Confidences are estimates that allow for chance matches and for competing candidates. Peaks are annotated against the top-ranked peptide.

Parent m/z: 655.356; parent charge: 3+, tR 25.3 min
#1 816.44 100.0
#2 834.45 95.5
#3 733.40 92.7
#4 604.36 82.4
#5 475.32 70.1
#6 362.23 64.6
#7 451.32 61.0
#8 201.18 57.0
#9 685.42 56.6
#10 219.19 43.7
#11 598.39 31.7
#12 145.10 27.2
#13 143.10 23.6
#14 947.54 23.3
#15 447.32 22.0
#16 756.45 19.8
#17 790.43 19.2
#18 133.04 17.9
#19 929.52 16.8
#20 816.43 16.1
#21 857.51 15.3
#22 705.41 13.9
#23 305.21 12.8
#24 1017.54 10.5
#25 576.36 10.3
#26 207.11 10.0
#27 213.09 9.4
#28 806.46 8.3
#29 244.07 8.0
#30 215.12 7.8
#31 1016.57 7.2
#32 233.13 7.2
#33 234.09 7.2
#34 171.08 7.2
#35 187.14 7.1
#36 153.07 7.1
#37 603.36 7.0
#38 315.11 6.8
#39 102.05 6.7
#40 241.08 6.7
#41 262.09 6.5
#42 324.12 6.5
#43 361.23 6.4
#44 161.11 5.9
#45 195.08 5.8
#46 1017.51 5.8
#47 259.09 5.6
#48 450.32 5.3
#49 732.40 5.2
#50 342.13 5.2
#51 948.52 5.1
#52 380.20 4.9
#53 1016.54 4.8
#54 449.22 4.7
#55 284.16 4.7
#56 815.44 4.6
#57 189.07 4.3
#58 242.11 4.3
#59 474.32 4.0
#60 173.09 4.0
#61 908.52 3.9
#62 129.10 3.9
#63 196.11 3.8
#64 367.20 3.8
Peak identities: 451.32 -> y1+; 598.39 -> y2+; 685.42 -> y3+; 756.45 -> y4+; 857.51 -> y5+; 1017.54 -> y6+; 362.23 -> b1+; 475.32 -> b2+; 604.36 -> b3+; 733.40 -> b4+; 834.45 -> b5+; 947.54 -> b6+; 816.44 -> b5-H2O+; 929.52 -> b6-H2O+; 447.32 -> a2+; 576.36 -> a3+; 705.41 -> a4+; 173.09 -> internal TA; 234.09 -> internal C[+57.0215]T-CO; 241.08 -> internal EE-H2O; 244.07 -> internal C[+57.0215]T-H2O; 259.09 -> internal EE; 262.09 -> internal C[+57.0215]T; 102.05 -> Imm-E; 133.04 -> Imm-C(cam); 305.21 -> tag ion
Possible identities:
- [+304.2054]-GIEETIC[+57.0215]TASFK[+304.2054], probability 0.99
PTMs: an iTRAQ 8-plex tag on the N-terminus, carbamidomethylation on C7 and an iTRAQ 8-plex tag on K12
Molecular formula: C72[13C]14H142N20[15N]2O27S
Intensity explained: 70%
Backbone bonds with an ion: 11 of 11
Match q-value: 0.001
Termini: one end was not made by the enzyme

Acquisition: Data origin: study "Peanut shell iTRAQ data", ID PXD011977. The sample derives from Arachis hypogaea. Protein digestion was performed with trypsin. The instrument used was TripleTOF 5600.